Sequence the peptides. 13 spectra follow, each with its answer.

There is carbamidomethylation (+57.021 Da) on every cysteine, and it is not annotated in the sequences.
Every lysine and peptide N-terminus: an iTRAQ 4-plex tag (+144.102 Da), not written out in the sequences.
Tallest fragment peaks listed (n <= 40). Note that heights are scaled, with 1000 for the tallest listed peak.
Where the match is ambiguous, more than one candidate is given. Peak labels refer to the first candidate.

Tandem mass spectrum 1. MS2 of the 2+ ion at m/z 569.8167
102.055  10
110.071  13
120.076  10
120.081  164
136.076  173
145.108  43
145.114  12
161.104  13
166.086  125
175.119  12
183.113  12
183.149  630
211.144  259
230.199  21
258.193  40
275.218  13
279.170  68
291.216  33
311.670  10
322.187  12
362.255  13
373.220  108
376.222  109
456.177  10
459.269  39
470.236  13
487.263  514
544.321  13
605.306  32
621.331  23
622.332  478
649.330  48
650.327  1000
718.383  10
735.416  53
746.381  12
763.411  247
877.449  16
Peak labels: 166.086: y1 +F, 279.170: y2 +I, 376.222: y3 +P, 258.193: b1 +I, 373.220: b2 +D, 487.263: b3 +N, 650.327: b4 +Y, 763.411: b5 +I, 470.236: b3-NH3, 746.381: b5-NH3, 230.199: a1, 459.269: a3, 622.332: a4, 735.416: a5, 183.149: internal IP-CO, 211.144: internal IP, 120.081: imm. F, 136.076: imm. Y, 145.108: whole tag
Best hit: IDNYIPIF (0.99)
Elemental formula: C53[13C]3H83N10[15N]O14
Precursor error: -0.3 ppm
Precursor neutral mass: 1137.619 Da

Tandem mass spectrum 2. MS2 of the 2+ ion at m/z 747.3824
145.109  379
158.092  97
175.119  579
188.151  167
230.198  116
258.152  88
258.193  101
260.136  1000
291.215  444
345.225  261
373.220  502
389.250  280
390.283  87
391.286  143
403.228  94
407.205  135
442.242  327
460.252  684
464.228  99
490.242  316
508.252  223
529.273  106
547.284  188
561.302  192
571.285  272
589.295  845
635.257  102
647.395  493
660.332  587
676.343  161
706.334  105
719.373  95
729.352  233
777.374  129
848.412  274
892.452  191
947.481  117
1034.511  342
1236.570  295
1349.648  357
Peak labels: 175.119: y1 +R, 403.228: y3 +VE, 706.334: y6 +SSE, 777.374: y7 +A, 848.412: y8 +A, 947.481: y9 +V, 1034.511: y10 +S, 1236.570: y12 +SD, 258.193: b1 +L, 345.225: b2 +S, 460.252: b3 +D, 547.284: b4 +S, 158.092: y1-NH3, 442.242: b3-H2O, 529.273: b4-H2O, 230.198: a1, 145.109: whole tag
Best hit: LSDSVAASSEVER (0.99)
Elemental formula: C58[13C]3H104N17[15N]O25
Precursor error: +0.8 ppm
Precursor neutral mass: 1492.750 Da

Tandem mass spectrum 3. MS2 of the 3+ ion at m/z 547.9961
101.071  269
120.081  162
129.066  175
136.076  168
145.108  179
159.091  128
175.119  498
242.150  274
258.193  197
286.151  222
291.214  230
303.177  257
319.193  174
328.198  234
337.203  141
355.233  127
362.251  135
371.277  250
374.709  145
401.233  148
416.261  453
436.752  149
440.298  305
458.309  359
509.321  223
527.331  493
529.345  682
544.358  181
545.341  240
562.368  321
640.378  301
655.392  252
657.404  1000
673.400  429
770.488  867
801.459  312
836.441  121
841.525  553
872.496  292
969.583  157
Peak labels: 175.119: y1 +R, 303.177: y2 +Q, 416.261: y3 +L, 529.345: y4 +L, 657.404: y5 +Q, 770.488: y6 +L, 841.525: y7 +A, 969.583: y8 +Q, 258.193: b1 +I, 371.277: b2 +L, 458.309: b3 +S, 545.341: b4 +S, 673.400: b5 +Q, 801.459: b6 +Q, 872.496: b7 +A, 286.151: y2-NH3, 640.378: y5-NH3, 440.298: b3-H2O, 527.331: b4-H2O, 655.392: b5-H2O, 242.150: internal LQ, 355.233: internal LQL, 101.071: imm. Q, 145.108: whole tag
Best hit: ILSSQQALQLLQR (0.99)
Elemental formula: C69[13C]3H128N21[15N]O21
Precursor error: -1.9 ppm
Precursor neutral mass: 1640.966 Da

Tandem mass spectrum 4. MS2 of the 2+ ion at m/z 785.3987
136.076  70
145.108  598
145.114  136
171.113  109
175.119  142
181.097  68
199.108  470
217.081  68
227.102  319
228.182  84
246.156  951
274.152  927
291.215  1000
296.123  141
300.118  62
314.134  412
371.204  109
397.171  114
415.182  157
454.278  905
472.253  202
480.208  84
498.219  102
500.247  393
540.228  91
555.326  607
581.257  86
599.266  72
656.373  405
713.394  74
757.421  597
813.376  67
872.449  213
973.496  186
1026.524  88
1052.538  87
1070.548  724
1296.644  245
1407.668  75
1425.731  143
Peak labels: 291.215: y1 +K, 454.278: y2 +Y, 555.326: y3 +T, 656.373: y4 +T, 757.421: y5 +T, 872.449: y6 +D, 973.496: y7 +T, 1070.548: y8 +P, 1296.644: y10 +PE, 274.152: b1 +E, 371.204: b2 +P, 500.247: b3 +E, 813.376: b6 +PTD, 1052.538: y8-H2O, 246.156: a1, 472.253: a3, 171.113: internal PT-CO, 181.097: internal PT-H2O, 199.108: internal PT, 217.081: internal TD, 227.102: internal PE, 296.123: internal PTD-H2O, 314.134: internal PTD, 415.182: internal PTDT, 540.228: internal PEPTD, 136.076: imm. Y, 145.108: whole tag
Best hit: EPEPTDTTTYK (0.99)
Elemental formula: C63[13C]6H108N14[15N]2O25
Precursor error: +1.0 ppm
Precursor neutral mass: 1568.783 Da

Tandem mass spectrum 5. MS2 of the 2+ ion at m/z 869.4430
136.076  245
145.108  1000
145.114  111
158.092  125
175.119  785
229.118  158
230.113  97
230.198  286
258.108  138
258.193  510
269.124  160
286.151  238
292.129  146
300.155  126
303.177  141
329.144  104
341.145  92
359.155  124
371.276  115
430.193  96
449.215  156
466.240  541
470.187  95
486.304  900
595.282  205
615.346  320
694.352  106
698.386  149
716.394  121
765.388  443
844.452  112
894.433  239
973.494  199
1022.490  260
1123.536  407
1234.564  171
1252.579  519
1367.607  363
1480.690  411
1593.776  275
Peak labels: 175.119: y1 +R, 303.177: y2 +Q, 466.240: y3 +Y, 595.282: y4 +E, 694.352: y5 +V, 765.388: y6 +A, 894.433: y7 +E, 1022.490: y8 +Q, 1123.536: y9 +T, 1252.579: y10 +E, 1367.607: y11 +D, 1480.690: y12 +L, 258.193: b1 +I, 371.276: b2 +L, 486.304: b3 +D, 615.346: b4 +E, 716.394: b5 +T, 844.452: b6 +Q, 973.494: b7 +E, 158.092: y1-NH3, 286.151: y2-NH3, 449.215: y3-NH3, 1234.564: y10-H2O, 698.386: b5-H2O, 230.198: a1, 229.118: internal LD, 230.113: internal TQ, 258.108: internal QE, 292.129: internal YQ, 300.155: internal EAV, 329.144: internal QEA, 341.145: internal ETQ-H2O, 359.155: internal ETQ, 430.193: internal TQEA, 136.076: imm. Y, 145.108: whole tag
Best hit: ILDETQEAVEYQR (0.99)
Elemental formula: C72[13C]3H120N19[15N]O27
Precursor error: +0.7 ppm
Precursor neutral mass: 1736.871 Da

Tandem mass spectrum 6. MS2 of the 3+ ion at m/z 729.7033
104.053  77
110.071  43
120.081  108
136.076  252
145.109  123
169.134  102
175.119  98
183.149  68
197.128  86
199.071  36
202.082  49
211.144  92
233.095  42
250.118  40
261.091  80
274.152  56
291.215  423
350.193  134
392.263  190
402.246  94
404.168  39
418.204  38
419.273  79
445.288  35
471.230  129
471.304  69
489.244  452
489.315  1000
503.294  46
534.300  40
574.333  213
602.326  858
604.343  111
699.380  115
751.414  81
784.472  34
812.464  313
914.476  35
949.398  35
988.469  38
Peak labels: 291.215: y1 +K, 392.263: y2 +T, 489.315: y3 +P, 604.343: y4 +D, 751.414: y5 +F, 914.476: y6 +Y, 274.152: b1 +E, 489.244: b4 +ASG, 602.326: b5 +L, 699.380: b6 +P, 812.464: b7 +I, 471.304: y3-H2O, 471.230: b4-H2O, 574.333: a5, 784.472: a7, 183.149: internal LP-CO, 202.082: internal SN, 211.144: internal LP, 233.095: internal ME-CO, 261.091: internal ME, 104.053: imm. M, 120.081: imm. F, 136.076: imm. Y, 145.109: whole tag
Best hit: EASGLPIMESNYFDPTK (0.99)
Elemental formula: C92[13C]6H151N21[15N]2O31S
Precursor error: +3.3 ppm
Precursor neutral mass: 2186.088 Da

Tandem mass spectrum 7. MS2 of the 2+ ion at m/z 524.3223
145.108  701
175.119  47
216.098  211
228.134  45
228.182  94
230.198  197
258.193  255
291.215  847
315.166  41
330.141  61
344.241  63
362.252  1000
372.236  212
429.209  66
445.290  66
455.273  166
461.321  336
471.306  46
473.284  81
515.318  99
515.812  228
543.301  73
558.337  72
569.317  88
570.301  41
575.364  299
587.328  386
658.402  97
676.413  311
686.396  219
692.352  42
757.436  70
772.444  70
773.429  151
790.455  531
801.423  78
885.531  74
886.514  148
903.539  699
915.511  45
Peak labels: 291.215: y1 +K, 362.252: y2 +A, 461.321: y3 +V, 575.364: y4 +N, 676.413: y5 +T, 790.455: y6 +N, 258.193: b1 +L, 372.236: b2 +N, 473.284: b3 +T, 587.328: b4 +N, 686.396: b5 +V, 757.436: b6 +A, 558.337: y4-NH3, 658.402: y5-H2O, 772.444: y6-H2O, 773.429: y6-NH3, 455.273: b3-H2O, 569.317: b4-H2O, 570.301: b4-NH3, 230.198: a1, 344.241: a2, 445.290: a3, 515.318: parent-H2O(2+), 515.812: parent-NH3(2+), 216.098: internal NT, 315.166: internal TNV, 330.141: internal NTN, 429.209: internal NTNV, 145.108: whole tag
Best hit: LNTNVAK (0.99)
Elemental formula: C40[13C]6H82N12[15N]2O13
Precursor error: -2.6 ppm
Precursor neutral mass: 1046.630 Da

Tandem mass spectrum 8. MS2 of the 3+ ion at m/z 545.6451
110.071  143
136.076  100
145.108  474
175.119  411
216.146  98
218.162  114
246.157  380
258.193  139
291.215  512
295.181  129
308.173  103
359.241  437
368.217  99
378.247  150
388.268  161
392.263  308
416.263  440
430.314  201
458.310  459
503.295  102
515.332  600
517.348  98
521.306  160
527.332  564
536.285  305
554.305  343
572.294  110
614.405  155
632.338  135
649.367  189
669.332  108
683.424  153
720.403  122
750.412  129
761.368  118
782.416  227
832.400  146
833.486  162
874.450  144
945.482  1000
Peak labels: 291.215: y1 +K, 392.263: y2 +T, 521.306: y3 +E, 649.367: y4 +Q, 750.412: y5 +T, 246.157: b1 +T, 416.263: b3 +GL, 515.332: b4 +V, 614.405: b5 +V, 503.295: y3-H2O, 632.338: y4-NH3, 683.424: b6-H2O, 218.162: a1, 388.268: a3, 145.108: whole tag
Best hit: TGLVVSSPTQETK (0.98)
Elemental formula: C65[13C]6H123N17[15N]2O24
Precursor error: +0.3 ppm
Precursor neutral mass: 1633.913 Da

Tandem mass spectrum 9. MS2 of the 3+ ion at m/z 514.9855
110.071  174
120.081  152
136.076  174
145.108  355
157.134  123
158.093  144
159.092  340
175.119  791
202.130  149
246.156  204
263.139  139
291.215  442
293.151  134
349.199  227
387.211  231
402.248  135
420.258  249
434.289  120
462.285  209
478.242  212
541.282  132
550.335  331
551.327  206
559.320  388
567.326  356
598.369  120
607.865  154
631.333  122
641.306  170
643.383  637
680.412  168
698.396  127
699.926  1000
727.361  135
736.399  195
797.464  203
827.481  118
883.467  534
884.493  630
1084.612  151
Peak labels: 175.119: y1 +R, 559.320: y5, 551.327: y10(2+), 607.865: y11(2+) +I, 643.383: y12(2+) +A, 158.093: y1-NH3, 698.396: y6-NH3, 797.464: y7-NH3, 1084.612: y10-NH3, 598.369: b5-H2O, 145.108: whole tag
Best hit: LAISSIVRPSSIR (0.90)
Elemental formula: C65[13C]3H123N20[15N]O19
Precursor error: -1.8 ppm
Precursor neutral mass: 1541.935 Da

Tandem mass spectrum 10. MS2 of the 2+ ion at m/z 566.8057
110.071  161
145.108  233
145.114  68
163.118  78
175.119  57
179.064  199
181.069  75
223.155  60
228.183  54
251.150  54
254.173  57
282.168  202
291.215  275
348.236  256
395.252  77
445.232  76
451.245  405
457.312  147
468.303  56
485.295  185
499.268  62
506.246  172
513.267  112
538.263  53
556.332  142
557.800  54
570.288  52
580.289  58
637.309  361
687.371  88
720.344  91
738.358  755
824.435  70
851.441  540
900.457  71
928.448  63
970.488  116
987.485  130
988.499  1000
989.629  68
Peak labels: 291.215: y1 +K, 451.245: y2 +C, 580.289: y3 +E, 637.309: y4 +G, 738.358: y5 +T, 851.441: y6 +L, 282.168: b1 +H, 395.252: b2 +L, 720.344: y5-H2O, 254.173: a1, 468.303: a3, 557.800: parent-H2O(2+), 110.071: imm. H, 145.108: whole tag
Best hit: HLTGECK (0.99)
Elemental formula: C42[13C]6H81N13[15N]2O14S
Precursor error: +1.6 ppm
Precursor neutral mass: 1131.597 Da

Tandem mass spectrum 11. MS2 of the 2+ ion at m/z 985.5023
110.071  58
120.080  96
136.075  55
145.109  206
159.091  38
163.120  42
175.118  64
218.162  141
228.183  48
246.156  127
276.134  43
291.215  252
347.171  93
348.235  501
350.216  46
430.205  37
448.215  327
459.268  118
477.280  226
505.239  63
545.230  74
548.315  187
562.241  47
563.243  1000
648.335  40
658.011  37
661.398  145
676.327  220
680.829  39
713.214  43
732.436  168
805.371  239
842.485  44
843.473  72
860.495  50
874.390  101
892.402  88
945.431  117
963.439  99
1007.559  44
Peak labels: 291.215: y1 +K, 348.235: y2 +G, 477.280: y3 +E, 548.315: y4 +A, 661.398: y5 +L, 732.436: y6 +A, 860.495: y7 +Q, 1007.559: y8 +F, 246.156: b1 +T, 448.215: b3 +SD, 563.243: b4 +D, 676.327: b5 +I, 805.371: b6 +E, 892.402: b7 +S, 963.439: b8 +A, 459.268: y3-H2O, 842.485: y7-H2O, 843.473: y7-NH3, 430.205: b3-H2O, 545.230: b4-H2O, 874.390: b7-H2O, 945.431: b8-H2O, 218.162: a1, 648.335: a5, 276.134: internal FQ, 347.171: internal AFQ, 120.080: imm. F, 145.109: whole tag
Best hit: TSDDIESAFQALAEGK (0.99)
Elemental formula: C79[13C]6H136N20[15N]2O31
Precursor error: +0.8 ppm
Precursor neutral mass: 1968.990 Da

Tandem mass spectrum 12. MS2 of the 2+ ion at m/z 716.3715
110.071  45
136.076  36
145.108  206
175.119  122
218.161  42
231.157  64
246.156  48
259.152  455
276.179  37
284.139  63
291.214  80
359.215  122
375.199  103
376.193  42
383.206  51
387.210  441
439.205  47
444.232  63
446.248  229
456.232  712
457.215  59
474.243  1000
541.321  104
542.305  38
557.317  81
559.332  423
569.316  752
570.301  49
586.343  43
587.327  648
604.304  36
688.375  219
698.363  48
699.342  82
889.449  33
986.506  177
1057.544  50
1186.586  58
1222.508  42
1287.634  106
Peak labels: 175.119: y1 +R, 376.193: y3 +SN, 604.304: y5 +VE, 889.449: y7 +WV, 986.506: y8 +P, 1057.544: y9 +A, 1186.586: y10 +E, 246.156: b1 +T, 375.199: b2 +E, 218.161: a1, 145.108: whole tag
Best hit: TEAPWVVESNR (0.90)
Elemental formula: C60[13C]3H98N17[15N]O20
Precursor error: +0.6 ppm
Precursor neutral mass: 1430.728 Da

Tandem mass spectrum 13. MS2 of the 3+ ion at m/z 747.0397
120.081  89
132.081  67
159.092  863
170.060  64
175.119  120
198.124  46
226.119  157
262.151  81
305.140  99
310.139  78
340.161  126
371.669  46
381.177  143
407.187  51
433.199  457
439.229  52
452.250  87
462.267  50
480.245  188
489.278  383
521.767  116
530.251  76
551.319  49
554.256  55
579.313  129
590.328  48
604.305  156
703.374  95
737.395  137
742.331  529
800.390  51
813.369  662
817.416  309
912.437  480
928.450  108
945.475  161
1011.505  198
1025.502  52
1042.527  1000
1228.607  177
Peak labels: 175.119: y1 +R, 262.151: y2 +S, 489.278: y4 +QV, 604.305: y5 +D, 703.374: y6 +V, 817.416: y7 +N, 945.475: y8 +Q, 1042.527: y9 +P, 521.767: y9(2+), 1228.607: y10 +W, 305.140: b1 +C, 433.199: b2 +Q, 530.251: b3 +P, 742.331: b5 +PD, 813.369: b6 +A, 912.437: b7 +V, 1011.505: b8 +V, 800.390: y7-NH3, 928.450: y8-NH3, 1025.502: y9-NH3, 198.124: internal QP-CO, 226.119: internal QP, 310.139: internal PPD, 340.161: internal PQN, 381.177: internal PPDA, 439.229: internal PQNV, 480.245: internal PPDAV, 554.256: internal PQNVD, 579.313: internal PPDAVV, 159.092: imm. W
Best hit: CQPPDAVVWPQNVDQVSR (0.99)
Elemental formula: C94[13C]3H151N28[15N]O30S
Precursor error: -0.0 ppm
Precursor neutral mass: 2238.097 Da

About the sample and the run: Sample from Mus musculus. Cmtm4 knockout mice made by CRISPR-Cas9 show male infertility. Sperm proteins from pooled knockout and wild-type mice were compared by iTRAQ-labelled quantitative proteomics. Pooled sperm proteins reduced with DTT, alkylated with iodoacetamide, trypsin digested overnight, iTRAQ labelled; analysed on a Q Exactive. Recorded for this sample: material: sperm; itraq mix: Cmtm4 knockout and wild type. The proteins underwent trypsin digestion. Instrument: Q Exactive.